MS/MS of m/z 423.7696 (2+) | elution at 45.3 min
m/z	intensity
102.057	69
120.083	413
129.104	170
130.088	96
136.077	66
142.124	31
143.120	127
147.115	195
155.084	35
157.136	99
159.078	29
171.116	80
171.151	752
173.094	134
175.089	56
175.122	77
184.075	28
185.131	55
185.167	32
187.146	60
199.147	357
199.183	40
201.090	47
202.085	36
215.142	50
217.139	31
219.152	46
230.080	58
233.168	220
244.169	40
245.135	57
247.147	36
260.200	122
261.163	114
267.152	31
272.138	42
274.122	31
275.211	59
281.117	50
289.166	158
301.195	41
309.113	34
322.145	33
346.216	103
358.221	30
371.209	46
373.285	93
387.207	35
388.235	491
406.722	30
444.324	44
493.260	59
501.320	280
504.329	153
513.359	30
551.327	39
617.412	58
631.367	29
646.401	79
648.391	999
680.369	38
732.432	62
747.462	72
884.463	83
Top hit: VVFIVGGR [99%]
Calculated mass: 845.5123 Da; Error: +14.5 ppm; Matched intensity: 59%; Bonds covered: 6 of 7; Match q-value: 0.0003; Precursor neutral mass: 845.525 Da; Order not shown by the fragments: none
Fragment ions:
- y1, 175.122
- y3, 289.166
- y4, 388.235
- y5, 501.320
- y6, 648.391
- y7, 747.462
- b2, 199.147
- b3, 346.216
- y3-NH3, 272.138
- y4-NH3, 371.209
- y6-NH3, 631.367
- a2, 171.151
- int(VF-CO), 219.152
- int(FI-CO), 233.168
- int(VF), 247.147
- int(FI), 261.163
- Imm-F, 120.083

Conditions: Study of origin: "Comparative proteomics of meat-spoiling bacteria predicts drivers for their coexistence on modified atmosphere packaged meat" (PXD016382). The sample: material: bacterial cells; medium: meat simulation medium; time: exponential growth phase. The digestion used trypsin. How were the spectra acquired? On Q Exactive HF-X, using HCD.